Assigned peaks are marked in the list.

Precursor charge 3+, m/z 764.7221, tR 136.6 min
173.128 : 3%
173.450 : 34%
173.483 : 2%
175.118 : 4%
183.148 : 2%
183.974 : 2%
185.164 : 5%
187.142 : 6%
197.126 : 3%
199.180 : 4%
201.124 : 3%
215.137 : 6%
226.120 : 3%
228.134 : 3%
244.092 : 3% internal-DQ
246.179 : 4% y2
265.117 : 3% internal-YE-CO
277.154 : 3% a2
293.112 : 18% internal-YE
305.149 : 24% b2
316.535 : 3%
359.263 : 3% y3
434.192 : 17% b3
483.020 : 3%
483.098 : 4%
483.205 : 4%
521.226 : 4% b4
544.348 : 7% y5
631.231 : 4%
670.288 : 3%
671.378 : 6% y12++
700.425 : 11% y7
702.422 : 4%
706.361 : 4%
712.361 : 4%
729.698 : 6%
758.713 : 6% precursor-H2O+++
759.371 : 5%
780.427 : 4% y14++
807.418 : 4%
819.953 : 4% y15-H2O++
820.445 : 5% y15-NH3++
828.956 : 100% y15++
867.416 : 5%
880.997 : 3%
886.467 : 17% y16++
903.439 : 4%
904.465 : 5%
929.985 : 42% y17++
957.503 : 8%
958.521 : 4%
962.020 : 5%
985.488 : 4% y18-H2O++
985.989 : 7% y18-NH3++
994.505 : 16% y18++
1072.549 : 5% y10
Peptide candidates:
1) (fo)-IYESDPFARLDQEGVGQLVK	likely, 80%
2) none of these	long shot, 20%

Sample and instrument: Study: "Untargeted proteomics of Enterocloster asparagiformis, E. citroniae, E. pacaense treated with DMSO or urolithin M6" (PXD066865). Conditions of this sample: material: cell lysate; treatment: vehicle (DMSO); time: 4 h. Peptides were generated by digestion with trypsin. Measured on Orbitrap Fusion.